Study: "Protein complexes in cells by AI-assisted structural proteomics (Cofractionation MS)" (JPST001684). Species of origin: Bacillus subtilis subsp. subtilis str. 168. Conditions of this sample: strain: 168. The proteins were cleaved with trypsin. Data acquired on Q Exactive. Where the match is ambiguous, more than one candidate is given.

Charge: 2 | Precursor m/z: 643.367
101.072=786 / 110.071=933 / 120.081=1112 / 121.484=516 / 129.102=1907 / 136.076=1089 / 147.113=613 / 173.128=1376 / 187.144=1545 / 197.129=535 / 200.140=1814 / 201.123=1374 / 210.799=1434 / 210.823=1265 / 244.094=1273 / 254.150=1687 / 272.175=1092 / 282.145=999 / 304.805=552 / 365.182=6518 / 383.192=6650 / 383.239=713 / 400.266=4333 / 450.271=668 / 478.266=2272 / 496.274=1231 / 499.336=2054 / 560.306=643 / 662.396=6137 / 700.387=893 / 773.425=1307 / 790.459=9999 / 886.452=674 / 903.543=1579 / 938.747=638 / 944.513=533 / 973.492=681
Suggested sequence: [-17.0265]-QGITIQYVPRK (99%)
Modified residues: cyclisation to pyroglutamate on the N-terminus
Explained intensity: 74%
Bond coverage: 7 of 10
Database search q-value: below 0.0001
Protein: Putative TrmH family tRNA/rRNA methyltransferase YacO (yacO, Q06753)
Location: 48-58
Organism: Bacillus subtilis
Order not fixed by the main ion series: Q1-I3, P9-R10
Explained peaks: 790.459 y6; 383.192 b4; 365.182 b4-H2O; 662.396 y5; 400.266 y3; 478.266 b5-H2O; 499.336 y4; 129.102 y1-H2O; 254.150 a3; 903.543 y7; 773.425 y6-NH3; 496.274 b5; 136.076 immonium Y; 282.145 b3; 101.072 immonium Q; 383.239 y3-NH3; 886.452 b8; 147.113 y1; 197.129 internal VP